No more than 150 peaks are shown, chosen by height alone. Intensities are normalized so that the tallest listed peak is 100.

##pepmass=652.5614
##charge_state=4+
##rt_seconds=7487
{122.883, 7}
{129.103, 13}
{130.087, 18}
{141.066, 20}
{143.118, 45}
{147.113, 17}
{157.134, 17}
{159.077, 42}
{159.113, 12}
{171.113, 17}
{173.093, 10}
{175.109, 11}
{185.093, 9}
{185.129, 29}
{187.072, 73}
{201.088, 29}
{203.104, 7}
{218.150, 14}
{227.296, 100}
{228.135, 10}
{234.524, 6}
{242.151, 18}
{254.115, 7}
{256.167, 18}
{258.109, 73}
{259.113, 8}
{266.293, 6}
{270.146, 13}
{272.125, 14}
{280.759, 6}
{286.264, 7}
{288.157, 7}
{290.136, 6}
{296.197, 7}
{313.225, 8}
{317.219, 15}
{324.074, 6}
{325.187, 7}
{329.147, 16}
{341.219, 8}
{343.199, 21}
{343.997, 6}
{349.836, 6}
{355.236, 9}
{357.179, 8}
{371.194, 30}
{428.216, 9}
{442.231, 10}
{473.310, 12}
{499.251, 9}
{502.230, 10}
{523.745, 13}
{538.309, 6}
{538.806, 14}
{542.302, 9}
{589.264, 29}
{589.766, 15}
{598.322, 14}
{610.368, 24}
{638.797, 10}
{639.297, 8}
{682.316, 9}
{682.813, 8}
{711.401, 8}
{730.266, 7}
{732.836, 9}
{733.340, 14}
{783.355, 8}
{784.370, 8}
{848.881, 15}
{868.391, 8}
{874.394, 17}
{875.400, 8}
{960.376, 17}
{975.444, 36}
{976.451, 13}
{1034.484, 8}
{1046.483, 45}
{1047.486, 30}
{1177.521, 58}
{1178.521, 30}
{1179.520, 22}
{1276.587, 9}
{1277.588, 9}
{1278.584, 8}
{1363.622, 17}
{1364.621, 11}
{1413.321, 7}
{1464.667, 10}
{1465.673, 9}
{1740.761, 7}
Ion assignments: 147.11 y1, 218.15 y2, 317.22 y3, 159.11 y3^2+, 473.31 y5, 610.37 y6, 874.39 y8, 975.44 y9, 1046.48 y10, 523.75 y10^2+, 1177.52 y11, 589.26 y11^2+, 1276.59 y12, 638.80 y12^2+, 1363.62 y13, 682.32 y13^2+, 1464.67 y14, 732.84 y14^2+, 848.88 y16^2+, 187.07 b2, 258.11 b3, 371.19 b4, 442.23 b5, 598.32 b7, 711.40 b8, 129.10 y1-18, 130.09 y1-17, 159.08 a2, 343.20 a4, 143.12 int(AV-28), 157.13 int(AI-28), 171.11 int(AV), 173.09 int(AT), 175.11 int(TT-28), 185.09 int(TT-18), 185.13 int(AI), 201.09 int(EA), 203.10 int(TT), 228.14 int(AVG), 242.15 int(GIA), 256.17 int(AIA), 270.15 int(TSV-18), 272.13 int(TTS-18), 288.16 int(TSV), 290.14 int(TTS), 341.22 int(IAVG), 355.24 int(AIAV), 259.11 b3 13C, 589.77 y11^2+ 13C, 639.30 y12^2+ 13C, 682.81 y13^2+ 13C, 733.34 y14^2+ 13C, 875.40 y8 13C, 976.45 y9 13C, 1047.49 y10 13C, 1178.52 y11 13C, 1179.52 y11 13C2, 1277.59 y12 13C, 1278.58 y12 13C2, 1364.62 y13 13C, 1465.67 y14 13C
Assignment: GEAIAVGIAEMTTSVMATC[Methylthio]DHGVVAK
How sure: 99%
Mods: methylthio (MMTS) blocking on C19
Elemental formula: C108H183N29O37S4
Calculated monoisotopic mass: 2606.2213 Da
Mass error: -1.8 ppm
Matched intensity: 77%
Cleavages seen: 19 of 25
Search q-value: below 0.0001
Precursor neutral mass: 2606.216 Da
Stretches of unproven order: G1-E2, V6-G7, A9-E10, M11-T12, C19-D20, G22-V23

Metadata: Origin (species): Arabidopsis thaliana. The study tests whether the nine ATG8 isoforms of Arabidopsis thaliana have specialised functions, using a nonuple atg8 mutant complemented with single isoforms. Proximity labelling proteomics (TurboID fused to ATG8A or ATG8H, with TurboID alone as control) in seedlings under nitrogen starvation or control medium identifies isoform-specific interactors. Experimental condition: strain: Col-0; material: seedlings, 7-day-old; extract: streptavidin pull-down of biotinylated proteins, on-bead trypsin digest. Digestion protease: trypsin. Spectra from Orbitrap Exploris 480, fragmentation method HCD.